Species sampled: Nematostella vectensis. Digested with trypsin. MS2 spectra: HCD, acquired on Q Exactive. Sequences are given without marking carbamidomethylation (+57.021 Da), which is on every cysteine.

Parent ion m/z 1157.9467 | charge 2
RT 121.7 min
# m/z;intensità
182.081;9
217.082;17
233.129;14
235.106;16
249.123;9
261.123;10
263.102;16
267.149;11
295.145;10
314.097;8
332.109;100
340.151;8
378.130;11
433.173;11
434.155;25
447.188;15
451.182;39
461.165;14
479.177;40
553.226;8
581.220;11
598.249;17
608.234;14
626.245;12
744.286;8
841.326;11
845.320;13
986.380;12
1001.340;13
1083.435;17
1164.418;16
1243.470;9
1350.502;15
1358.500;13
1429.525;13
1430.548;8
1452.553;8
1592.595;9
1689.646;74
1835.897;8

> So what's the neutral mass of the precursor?
2313.879 Da. Working: subtract the proton mass 1.00728 from the m/z, then multiply by 2.

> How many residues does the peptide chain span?
The peptide has 18 residues.

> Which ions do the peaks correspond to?
y1: 182.081
y3: 340.151
y7: 986.380
y8: 1083.435
y9: 1243.470
y10: 1358.500
y11: 1429.525
y12: 1592.595
y13: 1689.646
y13^2: 845.320
b2: 217.082
b3: 332.109
b4: 479.177
b5: 626.245
b3-H2O: 314.097
b4-H2O: 461.165
b5-H2O: 608.234
a4: 451.182
a5: 598.249
internal-PY-CO: 233.129
internal-YA: 235.106
internal-PY: 261.123
internal-DF: 263.102
internal-FF-CO: 267.149
internal-FF: 295.145
internal-DDF: 378.130
internal-PYAD: 447.188

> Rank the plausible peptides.
  TDDFFPYADCPHCYWTGY | 99%